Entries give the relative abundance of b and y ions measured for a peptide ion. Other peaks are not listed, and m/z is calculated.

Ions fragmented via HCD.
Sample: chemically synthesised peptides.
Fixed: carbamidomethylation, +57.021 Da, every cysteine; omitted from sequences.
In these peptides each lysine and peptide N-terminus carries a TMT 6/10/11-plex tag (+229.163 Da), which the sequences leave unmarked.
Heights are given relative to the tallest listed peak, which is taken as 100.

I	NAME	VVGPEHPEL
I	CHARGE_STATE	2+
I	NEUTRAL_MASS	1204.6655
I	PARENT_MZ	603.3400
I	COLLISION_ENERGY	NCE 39
#mass/charge | rel. int. | label
261.145 | 9 | y2
329.239 | 37 | b1
358.197 | 64 | y3
424.745 | 40 | b6^2+
428.307 | 36 | b2
473.271 | 5 | b7^2+
485.328 | 37 | b3
495.256 | 3 | y4
537.793 | 12 | b8^2+
582.381 | 3 | b4
711.424 | 100 | b5
778.373 | 1 | y7
848.483 | 34 | b6
877.441 | 1 | y8
//

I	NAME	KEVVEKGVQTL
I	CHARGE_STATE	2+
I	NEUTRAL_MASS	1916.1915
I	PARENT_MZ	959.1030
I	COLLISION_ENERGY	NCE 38
#mass/charge | rel. int. | label
587.428 | 35 | b1
700.958 | 41 | b6^2+
716.471 | 50 | b2
729.468 | 80 | b7^2+
779.003 | 74 | b8^2+
815.539 | 29 | b3
843.032 | 100 | b9^2+
874.556 | 36 | y6
893.556 | 21 | b10^2+
914.608 | 26 | b4
1003.599 | 22 | y7
1043.650 | 32 | b5
1102.667 | 11 | y8
1201.735 | 10 | y9
1330.778 | 11 | y10
//

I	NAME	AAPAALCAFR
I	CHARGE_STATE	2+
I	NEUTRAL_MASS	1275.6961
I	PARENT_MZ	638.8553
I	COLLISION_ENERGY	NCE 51
#mass/charge | rel. int. | label
175.119 | 71 | y1
301.207 | 100 | b1
322.187 | 9 | y2
372.244 | 87 | b2
393.224 | 10 | y3
469.297 | 13 | b3
540.334 | 83 | b4
553.255 | 5 | y4
611.371 | 57 | b5
666.339 | 3 | y5
724.456 | 8 | b6
737.376 | 3 | y6
808.413 | 4 | y7
905.466 | 4 | y8
//

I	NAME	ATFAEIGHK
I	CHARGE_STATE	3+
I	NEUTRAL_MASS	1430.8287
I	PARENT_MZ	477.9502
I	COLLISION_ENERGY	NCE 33
#mass/charge | rel. int. | label
257.171 | 62 | y2^2+
285.682 | 47 | y3^2+
301.207 | 7 | b1
342.224 | 19 | y4^2+
376.276 | 100 | y1
402.255 | 14 | b2
513.335 | 30 | y2
528.787 | 3 | b8^2+
549.323 | 34 | b3
570.356 | 77 | y3
620.361 | 49 | b4
683.440 | 14 | y4
749.403 | 89 | b5
862.487 | 9 | b6
919.509 | 14 | b7
//

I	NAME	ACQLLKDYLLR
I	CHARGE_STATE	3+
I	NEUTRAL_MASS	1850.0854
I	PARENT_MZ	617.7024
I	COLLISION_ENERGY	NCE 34
#mass/charge | rel. int. | label
175.119 | 42 | y1
564.350 | 50 | y4
586.865 | 8 | b6^2+
644.378 | 100 | b7^2+
725.910 | 17 | b8^2+
782.452 | 17 | b9^2+
838.994 | 17 | b10^2+
//

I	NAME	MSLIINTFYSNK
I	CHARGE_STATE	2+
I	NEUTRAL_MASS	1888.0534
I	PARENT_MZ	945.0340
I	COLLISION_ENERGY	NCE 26
#mass/charge | rel. int. | label
361.211 | 49 | b1
376.276 | 27 | y1
448.243 | 28 | b2
490.319 | 20 | y2
561.327 | 64 | b3
577.351 | 44 | y3
674.411 | 100 | b4
740.414 | 36 | y4
787.495 | 70 | b5
887.482 | 31 | y5
901.538 | 31 | b6
988.530 | 28 | y6
1002.586 | 25 | b7
1102.573 | 72 | y7
1149.654 | 17 | b8
1215.657 | 65 | y8
1312.717 | 16 | b9
1328.741 | 27 | y9
1528.857 | 18 | y11
//

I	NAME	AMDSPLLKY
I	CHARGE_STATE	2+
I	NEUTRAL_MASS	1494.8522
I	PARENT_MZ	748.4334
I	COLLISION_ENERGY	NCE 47
#mass/charge | rel. int. | label
301.207 | 47 | b1
432.248 | 20 | b2
539.339 | 19 | y2
547.275 | 100 | b3
634.307 | 38 | b4
652.423 | 7 | y3
731.360 | 13 | b5
844.444 | 16 | b6
862.560 | 6 | y5
949.592 | 3 | y6
957.528 | 3 | b7
//